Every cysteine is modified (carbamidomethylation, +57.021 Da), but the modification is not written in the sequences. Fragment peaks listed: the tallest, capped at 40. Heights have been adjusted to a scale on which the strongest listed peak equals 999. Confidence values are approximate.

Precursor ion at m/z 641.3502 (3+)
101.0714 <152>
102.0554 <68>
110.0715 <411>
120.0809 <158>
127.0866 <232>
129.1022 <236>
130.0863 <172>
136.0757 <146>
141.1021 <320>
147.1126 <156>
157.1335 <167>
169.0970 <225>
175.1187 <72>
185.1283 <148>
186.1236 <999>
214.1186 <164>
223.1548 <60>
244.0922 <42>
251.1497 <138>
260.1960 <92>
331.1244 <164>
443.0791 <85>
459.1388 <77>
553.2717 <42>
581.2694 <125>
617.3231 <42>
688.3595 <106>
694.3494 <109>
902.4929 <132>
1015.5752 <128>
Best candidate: NVSDQIHLITLANNELK - 90%
Modified residues: none
Monoisotopic mass: 1921.0269 Da
Matched intensity: 69%
Bond coverage: 7 of 16
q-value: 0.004
Source protein: Leucine-rich repeat-containing protein 20 (Lrrc20, Q8CI70)
Protein positions: 47-63
Species: Mus musculus
Observed mass: 1921.029 Da
Residues the ladder does not order: N1-V2, S3-L8, T10-L11, N13-E15
Fragment annotation: imm(Q) (101.07); imm(E) (102.06); imm(H) (110.07); y1-18 (129.10); y1-17 (130.09); y1 (147.11); int. LA-28 (157.13); int. LA (185.13); a2 (186.12); b2 (214.12); int. IH-28 (223.15); int. DQ (244.09); int. IH (251.15); y2 (260.20); int. SDQ (331.12); y5 (617.32); y6 (688.36); y8 (902.49); y9 (1015.58)

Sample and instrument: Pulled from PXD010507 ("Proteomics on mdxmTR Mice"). Source organism: Mus musculus. Cleavage enzyme: trypsin. For these measurements the instrument was Q Exactive.